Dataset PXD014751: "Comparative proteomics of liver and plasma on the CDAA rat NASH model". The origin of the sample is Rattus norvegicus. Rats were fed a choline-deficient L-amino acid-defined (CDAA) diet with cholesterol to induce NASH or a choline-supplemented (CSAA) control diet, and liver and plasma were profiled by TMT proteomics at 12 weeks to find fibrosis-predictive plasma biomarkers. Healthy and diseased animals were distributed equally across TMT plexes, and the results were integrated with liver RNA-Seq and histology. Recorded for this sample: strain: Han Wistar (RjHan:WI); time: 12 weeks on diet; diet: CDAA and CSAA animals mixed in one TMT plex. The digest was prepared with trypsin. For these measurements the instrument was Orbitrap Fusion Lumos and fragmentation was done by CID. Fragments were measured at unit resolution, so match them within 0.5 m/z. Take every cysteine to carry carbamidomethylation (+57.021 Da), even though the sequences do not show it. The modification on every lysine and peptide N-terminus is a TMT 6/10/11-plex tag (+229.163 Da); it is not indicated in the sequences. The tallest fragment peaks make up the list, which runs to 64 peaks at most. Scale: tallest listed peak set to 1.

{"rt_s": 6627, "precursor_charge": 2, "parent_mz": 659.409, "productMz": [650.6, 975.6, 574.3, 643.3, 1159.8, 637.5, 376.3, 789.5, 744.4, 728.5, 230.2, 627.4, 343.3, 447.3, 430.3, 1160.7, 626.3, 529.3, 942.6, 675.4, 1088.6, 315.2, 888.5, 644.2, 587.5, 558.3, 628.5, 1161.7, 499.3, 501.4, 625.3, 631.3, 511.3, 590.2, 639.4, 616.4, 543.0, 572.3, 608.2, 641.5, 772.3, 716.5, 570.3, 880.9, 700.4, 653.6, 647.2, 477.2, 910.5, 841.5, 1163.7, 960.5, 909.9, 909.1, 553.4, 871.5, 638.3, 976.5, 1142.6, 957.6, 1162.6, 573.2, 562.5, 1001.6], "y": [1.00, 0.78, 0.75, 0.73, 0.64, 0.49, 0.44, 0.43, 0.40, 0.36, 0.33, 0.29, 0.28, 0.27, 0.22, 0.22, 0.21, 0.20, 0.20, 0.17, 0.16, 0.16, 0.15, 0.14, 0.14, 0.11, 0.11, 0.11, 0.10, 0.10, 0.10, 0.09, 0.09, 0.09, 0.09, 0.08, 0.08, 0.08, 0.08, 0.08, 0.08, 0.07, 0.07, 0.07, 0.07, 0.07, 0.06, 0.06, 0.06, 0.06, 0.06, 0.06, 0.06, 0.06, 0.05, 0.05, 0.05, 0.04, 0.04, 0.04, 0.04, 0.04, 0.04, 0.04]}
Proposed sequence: ISVNTPTK
Confidence in the match: 0.99
Mods: only the fixed ones | Formula: C53[13C]8H106N12[15N]2O17 | Cleavages seen: 7 of 7 | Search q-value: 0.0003 | Species: Rattus norvegicus | Precursor neutral mass: 1316.803 Da | Cleavage: one end was not made by the enzyme | Stretches of unproven order: none
Peak labels: 315.2 [a1], 343.3 [b1], 376.3 [y1], 430.3 [b2], 477.2 [y2], 501.4 [a3], 511.3 [b3-H2O], 529.3 [b3], 574.3 [y3], 625.3 [b4-H2O], 626.3 [b4-NH3], 643.3 [b4], 644.2 [b4 isotope], 650.6 [precursor-H2O++], 675.4 [y4], 716.5 [a5], 744.4 [b5], 772.3 [y5-NH3], 789.5 [y5], 841.5 [b6], 871.5 [y6-NH3], 888.5 [y6], 942.6 [b7], 957.6 [y7-H2O], 975.6 [y7], 976.5 [y7 isotope]